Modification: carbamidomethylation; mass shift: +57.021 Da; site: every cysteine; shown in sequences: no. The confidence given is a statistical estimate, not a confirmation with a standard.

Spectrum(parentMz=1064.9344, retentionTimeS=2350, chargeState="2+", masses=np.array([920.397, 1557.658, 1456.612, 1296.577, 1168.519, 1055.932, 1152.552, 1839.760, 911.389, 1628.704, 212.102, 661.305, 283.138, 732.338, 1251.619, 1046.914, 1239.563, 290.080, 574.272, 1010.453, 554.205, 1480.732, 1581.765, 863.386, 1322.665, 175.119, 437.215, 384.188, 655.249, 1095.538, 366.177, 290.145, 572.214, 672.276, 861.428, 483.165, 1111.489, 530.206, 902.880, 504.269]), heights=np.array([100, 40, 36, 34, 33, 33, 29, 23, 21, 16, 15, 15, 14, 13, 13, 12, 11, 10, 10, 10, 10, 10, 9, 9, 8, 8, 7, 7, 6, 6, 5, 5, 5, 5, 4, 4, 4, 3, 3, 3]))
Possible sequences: {"ECPNATCGAGTFMASHFDR": "99%"}
Chemical formula: C87H129N27O30S3
Bonds covered: 16 of 18
Observed mass: 2127.854 Da
Residues whose order the peaks leave open: E1-C2, P3-N4
Fragment annotation:
y1: 175.119
internal PN: 212.102
internal PNA: 283.138
b2: 290.080
y2: 290.145
internal PNAT: 384.188
y3: 437.215
b4-H2O: 483.165
b5-H2O: 554.205
b5: 572.214
y4: 574.272
b6-H2O: 655.249
y5: 661.305
y6: 732.338
y7: 863.386
y17-H2O²⁺: 911.389
y17²⁺: 920.397
y8: 1010.453
p-H2O²⁺: 1055.932
y9: 1111.489
y10: 1168.519
y11: 1239.563
y12: 1296.577
y13: 1456.612
y14: 1557.658
y15: 1628.704

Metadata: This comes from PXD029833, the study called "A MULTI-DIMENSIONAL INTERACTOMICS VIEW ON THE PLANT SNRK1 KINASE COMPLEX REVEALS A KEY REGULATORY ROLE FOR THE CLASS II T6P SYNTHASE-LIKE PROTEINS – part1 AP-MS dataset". Organism of origin: Arabidopsis thaliana. The study maps the protein interaction landscape of the plant SnRK1 kinase complex in Arabidopsis. This part holds affinity purification–mass spectrometry runs of GSrhino-tagged SnRK1 subunits and interactors, expressed in cell cultures or seedlings, with some experiments using DSP cross-linking or digitonin. GSrhino tag affinity purification on IgG magnetic beads from total protein extracts (some with DSP cross-linking or digitonin, or TAP), on-bead or in-solution Trypsin/Lys-C digestion, label-free LC-MS/MS on LTQ Orbitrap Velos or Q Exactive. Proteolytic enzyme: trypsin.